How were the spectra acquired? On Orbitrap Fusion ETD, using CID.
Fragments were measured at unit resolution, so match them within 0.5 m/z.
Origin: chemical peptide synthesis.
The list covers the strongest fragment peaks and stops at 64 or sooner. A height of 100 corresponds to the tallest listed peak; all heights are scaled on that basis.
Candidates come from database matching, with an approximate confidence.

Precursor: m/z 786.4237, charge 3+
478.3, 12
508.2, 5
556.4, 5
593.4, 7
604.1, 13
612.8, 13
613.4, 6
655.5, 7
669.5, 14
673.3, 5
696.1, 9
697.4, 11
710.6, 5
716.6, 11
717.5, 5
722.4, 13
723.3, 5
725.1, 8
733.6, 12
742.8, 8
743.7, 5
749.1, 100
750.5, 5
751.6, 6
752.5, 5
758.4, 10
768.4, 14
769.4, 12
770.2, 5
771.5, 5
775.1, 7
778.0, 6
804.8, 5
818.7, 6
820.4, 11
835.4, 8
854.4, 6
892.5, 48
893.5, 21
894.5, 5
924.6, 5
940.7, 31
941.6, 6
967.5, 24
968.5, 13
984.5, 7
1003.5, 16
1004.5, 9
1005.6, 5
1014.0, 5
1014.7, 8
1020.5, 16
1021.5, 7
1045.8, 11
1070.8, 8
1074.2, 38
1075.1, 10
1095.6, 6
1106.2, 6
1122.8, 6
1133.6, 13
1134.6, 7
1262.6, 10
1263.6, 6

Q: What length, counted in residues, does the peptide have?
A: Residues: 21.

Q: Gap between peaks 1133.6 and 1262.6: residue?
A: Gap 129.0: glutamate (E), residue mass 129.0.

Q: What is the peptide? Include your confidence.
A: LPGPQQQAFKELQGLEDFIAK - 0.99

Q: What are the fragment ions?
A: y4 (478.3); y5 (593.4); y6 (722.4); y7 (835.4); y8 (892.5); y9 (1020.5); y10 (1133.6); y11 (1262.6); y12++ (696.1); y18++ (1045.8); y18+++ (697.4); y19++ (1074.2); y19+++ (716.6); y20++ (1122.8); y20+++ (749.1); b8 (820.4); b9 (967.5); b10 (1095.6); b11++ (612.8); b12++ (669.5); b13++ (733.6); b17++ (940.7); b18++ (1014.0); b19++ (1070.8); b20++ (1106.2); y9-NH3 (1003.5); y6 isotope (723.3); y8 isotope (893.5); b9 isotope (968.5); y9-NH3 isotope (1004.5); y9 isotope (1021.5); y10 isotope (1134.6); y11 isotope (1263.6)

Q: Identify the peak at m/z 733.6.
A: m/z 733.6: b13++, the first 13 residues (LPGPQQQAFKELQ), charge 2+.